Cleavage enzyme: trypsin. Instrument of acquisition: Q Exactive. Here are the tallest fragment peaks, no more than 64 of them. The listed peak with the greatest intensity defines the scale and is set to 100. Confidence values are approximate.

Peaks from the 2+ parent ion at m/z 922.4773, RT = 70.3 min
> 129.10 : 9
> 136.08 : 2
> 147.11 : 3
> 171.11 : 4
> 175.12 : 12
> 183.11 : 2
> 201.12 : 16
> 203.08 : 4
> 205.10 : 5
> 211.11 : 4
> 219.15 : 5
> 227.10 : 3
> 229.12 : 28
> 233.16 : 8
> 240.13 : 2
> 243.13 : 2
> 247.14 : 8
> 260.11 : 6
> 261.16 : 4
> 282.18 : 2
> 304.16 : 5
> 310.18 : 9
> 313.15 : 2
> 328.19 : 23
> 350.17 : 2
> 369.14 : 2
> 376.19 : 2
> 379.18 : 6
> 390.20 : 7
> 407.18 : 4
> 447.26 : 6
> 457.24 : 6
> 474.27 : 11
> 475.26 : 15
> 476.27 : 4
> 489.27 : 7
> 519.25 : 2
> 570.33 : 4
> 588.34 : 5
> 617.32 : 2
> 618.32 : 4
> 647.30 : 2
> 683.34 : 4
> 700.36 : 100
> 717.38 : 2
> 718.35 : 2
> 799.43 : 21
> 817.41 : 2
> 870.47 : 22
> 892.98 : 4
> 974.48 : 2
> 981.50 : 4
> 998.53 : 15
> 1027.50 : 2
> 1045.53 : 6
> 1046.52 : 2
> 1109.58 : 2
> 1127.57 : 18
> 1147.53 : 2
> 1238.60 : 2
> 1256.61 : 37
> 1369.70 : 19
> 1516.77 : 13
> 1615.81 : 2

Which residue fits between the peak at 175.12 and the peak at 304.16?
That is a gap of 129.04, so it matches glutamate (E) (residue mass 129.04).

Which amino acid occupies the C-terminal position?
Arginine [R].

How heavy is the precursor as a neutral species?
The expression (m/z − 1.00728) × 2 evaluates to 1842.940 Da.

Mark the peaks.
175.12,y1
304.16,y2
474.27,y4
700.36,y6
799.43,y7
870.47,y8
998.53,y9
1127.57,y10
1256.61,y11
1369.70,y12
1516.77,y13
229.12,b2
328.19,b3
475.26,b4
588.34,b5
717.38,b6
974.48,b8
683.34,y6-NH3
981.50,y9-NH3
1238.60,y11-H2O
211.11,b2-H2O
310.18,b3-H2O
457.24,b4-H2O
570.33,b5-H2O
1027.50,b9-H2O
201.12,a2
447.26,a4
171.11,int. AV
219.15,int. VF-CO
227.10,int. PE
233.16,int. FI-CO
243.13,int. IE
247.14,int. VF
261.16,int. FI
390.20,int. FIE
489.27,int. VFIE
519.25,int. FIEE

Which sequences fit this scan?
EVVFIEEQAVPEGIER
Certainty: secure, 99%
Competing matches: nothing close

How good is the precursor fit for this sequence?
Error in ppm: +2.0 (calculated m/z 922.4754).

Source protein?
Acetyltransferase, GNAT family (MXAN_3054, Q1D7W1), residues 30 to 45.

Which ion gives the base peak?
m/z 700.36 = y6; the last 6 residues (PEGIER), charge 1+.

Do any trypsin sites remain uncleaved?
No, none.